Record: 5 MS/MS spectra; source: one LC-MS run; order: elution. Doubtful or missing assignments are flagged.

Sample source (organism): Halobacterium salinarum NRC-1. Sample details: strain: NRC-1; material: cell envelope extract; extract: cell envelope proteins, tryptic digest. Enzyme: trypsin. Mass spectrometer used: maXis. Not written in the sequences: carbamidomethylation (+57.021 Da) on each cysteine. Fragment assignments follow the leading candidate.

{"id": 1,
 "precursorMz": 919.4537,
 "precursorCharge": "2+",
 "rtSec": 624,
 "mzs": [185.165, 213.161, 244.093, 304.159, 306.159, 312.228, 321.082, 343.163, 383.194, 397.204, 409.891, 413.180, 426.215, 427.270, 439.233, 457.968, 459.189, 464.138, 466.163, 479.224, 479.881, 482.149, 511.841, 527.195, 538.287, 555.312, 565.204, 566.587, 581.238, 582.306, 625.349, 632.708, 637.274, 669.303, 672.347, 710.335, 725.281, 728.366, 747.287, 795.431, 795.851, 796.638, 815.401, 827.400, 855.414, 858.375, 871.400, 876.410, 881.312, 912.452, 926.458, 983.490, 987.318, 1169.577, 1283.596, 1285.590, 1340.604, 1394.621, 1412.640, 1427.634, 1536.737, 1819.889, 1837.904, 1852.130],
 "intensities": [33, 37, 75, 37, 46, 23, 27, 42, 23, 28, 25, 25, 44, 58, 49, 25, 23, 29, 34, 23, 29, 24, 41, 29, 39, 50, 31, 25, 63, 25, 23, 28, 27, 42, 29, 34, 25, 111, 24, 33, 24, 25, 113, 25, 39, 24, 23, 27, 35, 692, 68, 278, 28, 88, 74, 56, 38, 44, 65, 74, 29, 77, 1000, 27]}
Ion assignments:
ion	m/z
prec	1837.90
y10	912.45
y11	983.49
y9	815.40
y8	728.37
y14	1283.60
b9	926.46
y15	1412.64
b5	555.31
y15-H2O	1394.62
internal VNE	343.16
b8	855.41
b5-NH3	538.29
y2	304.16
b2	213.16
b7-NH3	710.34
a2	185.17
internal PSGGGG	413.18
b3	312.23
internal GPVE	383.19
Top candidate: VIVNEN[+0.9840]GQAPSGGGGPVER
ID confidence: 0.95
Also possible: none found

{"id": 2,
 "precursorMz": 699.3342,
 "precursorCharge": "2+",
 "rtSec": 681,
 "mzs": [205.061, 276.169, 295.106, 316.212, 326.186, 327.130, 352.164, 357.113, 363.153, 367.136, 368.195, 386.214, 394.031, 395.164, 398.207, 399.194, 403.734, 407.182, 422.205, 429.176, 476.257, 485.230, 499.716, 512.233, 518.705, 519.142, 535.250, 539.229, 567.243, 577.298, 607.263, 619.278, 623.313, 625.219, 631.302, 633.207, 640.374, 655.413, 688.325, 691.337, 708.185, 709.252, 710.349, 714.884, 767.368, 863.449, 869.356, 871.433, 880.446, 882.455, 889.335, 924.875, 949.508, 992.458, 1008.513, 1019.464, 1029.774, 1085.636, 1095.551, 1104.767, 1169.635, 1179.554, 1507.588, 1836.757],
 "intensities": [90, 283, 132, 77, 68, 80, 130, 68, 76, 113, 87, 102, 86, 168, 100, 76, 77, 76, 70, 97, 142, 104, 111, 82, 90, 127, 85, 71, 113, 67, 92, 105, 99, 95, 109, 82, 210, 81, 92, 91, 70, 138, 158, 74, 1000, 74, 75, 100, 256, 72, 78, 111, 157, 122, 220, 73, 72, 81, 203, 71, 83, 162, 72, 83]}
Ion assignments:
ion	m/z
y7	767.37
y2	276.17
y8	880.45
y9	1008.51
y10	1095.55
y11-NH3	1179.55
y6	710.35
b7	631.30
y5	623.31
b8	688.33
y4-NH3	535.25
Top candidate: GGSTSQIGSAFETR
ID confidence: 0.99
Also possible: none found

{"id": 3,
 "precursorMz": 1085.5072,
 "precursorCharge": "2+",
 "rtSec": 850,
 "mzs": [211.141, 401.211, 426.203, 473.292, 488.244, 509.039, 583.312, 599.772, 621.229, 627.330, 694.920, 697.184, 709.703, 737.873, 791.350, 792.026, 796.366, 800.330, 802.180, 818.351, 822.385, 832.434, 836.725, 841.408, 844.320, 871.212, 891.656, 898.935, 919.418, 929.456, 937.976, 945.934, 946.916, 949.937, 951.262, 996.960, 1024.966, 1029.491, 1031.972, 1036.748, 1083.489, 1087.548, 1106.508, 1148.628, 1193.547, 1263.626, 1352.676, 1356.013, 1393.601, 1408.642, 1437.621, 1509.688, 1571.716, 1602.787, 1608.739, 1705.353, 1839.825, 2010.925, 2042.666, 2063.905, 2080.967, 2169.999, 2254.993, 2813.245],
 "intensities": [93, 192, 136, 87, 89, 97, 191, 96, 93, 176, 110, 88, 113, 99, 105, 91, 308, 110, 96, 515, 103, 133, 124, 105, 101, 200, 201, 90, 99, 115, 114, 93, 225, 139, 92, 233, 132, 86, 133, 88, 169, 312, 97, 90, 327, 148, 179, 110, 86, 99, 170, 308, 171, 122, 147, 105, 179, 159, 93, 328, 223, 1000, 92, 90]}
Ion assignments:
ion	m/z
b7	818.35
b20-NH3	2063.91
y11	1087.55
b15-H2O++	796.37
b19-NH3++	996.96
b20	2080.97
y14	1352.68
b13	1437.62
b10	1083.49
b20-H2O++	1031.97
b7-H2O	800.33
b17++	919.42
b18-H2O++	945.93
Top candidate: VFMHSESPPAPEQATVEATAA
ID confidence: 0.60
Also possible: none found

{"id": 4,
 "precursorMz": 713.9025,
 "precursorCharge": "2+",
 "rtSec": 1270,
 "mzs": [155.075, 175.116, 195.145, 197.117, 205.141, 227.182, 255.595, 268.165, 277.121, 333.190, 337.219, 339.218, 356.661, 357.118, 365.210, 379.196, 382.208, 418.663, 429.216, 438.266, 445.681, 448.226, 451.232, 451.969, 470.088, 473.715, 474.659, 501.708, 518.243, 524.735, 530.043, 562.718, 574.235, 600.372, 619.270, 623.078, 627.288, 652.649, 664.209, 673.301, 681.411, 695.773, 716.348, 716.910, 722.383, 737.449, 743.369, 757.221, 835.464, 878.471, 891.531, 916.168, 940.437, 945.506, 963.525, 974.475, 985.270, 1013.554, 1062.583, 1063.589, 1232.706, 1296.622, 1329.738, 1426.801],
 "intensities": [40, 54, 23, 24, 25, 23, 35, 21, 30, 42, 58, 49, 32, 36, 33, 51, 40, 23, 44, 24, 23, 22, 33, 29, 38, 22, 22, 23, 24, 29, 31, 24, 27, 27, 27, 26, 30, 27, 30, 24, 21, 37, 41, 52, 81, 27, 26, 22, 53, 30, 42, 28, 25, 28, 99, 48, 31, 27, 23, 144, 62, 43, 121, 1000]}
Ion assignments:
ion	m/z
prec	1426.80
y12	1329.74
y8	963.53
y6	722.38
y11	1232.71
y1	175.12
y7	835.46
y3	333.19
y8-H2O	945.51
y9	1062.58
Top candidate: PPGIVQLFEIGTR
ID confidence: 0.99
Also possible: none found

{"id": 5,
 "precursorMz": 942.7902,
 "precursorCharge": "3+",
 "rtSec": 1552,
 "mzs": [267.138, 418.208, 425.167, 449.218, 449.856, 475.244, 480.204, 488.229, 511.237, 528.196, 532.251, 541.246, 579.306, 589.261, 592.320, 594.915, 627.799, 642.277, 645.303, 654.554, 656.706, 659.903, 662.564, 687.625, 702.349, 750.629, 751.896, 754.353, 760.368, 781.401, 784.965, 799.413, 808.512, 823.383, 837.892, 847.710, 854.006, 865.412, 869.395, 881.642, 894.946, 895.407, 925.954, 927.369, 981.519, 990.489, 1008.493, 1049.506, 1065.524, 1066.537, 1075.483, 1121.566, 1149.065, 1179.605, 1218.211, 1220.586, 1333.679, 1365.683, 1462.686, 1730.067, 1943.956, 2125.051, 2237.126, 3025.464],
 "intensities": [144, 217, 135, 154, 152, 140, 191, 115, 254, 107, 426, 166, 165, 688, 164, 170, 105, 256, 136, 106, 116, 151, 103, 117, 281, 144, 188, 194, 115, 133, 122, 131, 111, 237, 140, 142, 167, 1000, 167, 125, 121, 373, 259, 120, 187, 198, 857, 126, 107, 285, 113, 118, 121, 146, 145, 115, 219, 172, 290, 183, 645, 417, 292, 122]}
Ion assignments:
ion	m/z
y9	865.41
b11	1008.49
y7	589.26
b20-H2O	1943.96
y6	532.25
b21	2125.05
b10	895.41
b15	1462.69
y8	702.35
b14	1333.68
y4	418.21
b11-H2O	990.49
b13	1220.59
y11	1065.52
Top candidate: PAPGGESIADLPDLEGELSIYLGGGEGGR
ID confidence: 0.90
Also possible: none found